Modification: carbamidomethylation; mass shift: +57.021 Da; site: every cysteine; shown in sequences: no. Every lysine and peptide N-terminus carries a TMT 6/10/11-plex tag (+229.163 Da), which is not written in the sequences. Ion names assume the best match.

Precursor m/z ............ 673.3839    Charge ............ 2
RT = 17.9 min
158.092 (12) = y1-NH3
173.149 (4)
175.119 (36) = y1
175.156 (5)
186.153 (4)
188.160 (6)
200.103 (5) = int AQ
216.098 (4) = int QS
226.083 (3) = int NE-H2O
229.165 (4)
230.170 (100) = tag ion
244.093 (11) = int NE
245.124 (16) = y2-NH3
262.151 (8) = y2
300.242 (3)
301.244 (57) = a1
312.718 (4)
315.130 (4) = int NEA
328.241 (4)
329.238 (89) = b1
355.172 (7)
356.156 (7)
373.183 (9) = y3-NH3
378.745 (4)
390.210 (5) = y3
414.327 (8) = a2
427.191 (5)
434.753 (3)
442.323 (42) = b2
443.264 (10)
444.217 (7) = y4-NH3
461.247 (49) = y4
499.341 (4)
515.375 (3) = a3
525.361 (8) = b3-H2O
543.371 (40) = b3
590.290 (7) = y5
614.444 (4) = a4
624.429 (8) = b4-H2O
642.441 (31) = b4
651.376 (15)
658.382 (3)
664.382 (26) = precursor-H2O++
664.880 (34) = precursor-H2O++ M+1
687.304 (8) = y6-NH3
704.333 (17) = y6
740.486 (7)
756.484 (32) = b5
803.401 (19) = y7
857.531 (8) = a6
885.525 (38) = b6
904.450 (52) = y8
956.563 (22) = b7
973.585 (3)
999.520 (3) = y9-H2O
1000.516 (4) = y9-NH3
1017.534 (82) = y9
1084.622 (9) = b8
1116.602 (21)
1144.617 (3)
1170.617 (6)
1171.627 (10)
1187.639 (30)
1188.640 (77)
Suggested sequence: VITVNEAQSR [0.99]
PTMs: only the fixed ones | Calculated monoisotopic mass: 1344.7564 Da | Bond coverage: 9 of 9 | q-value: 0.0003 | Neutral mass: 1344.753 Da

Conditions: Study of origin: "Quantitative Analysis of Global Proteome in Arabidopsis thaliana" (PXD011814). Taxon: Arabidopsis thaliana. Liquid nitrogen grinding, urea lysis, TCA precipitation, trypsin digestion, TMT 6-plex labelling, high pH RP-HPLC into 18 fractions, nanoLC-MS/MS on Q Exactive with EASY-nLC 1000. The sample: material: seedling. enzyme=trypsin. Measured on Q Exactive (HCD).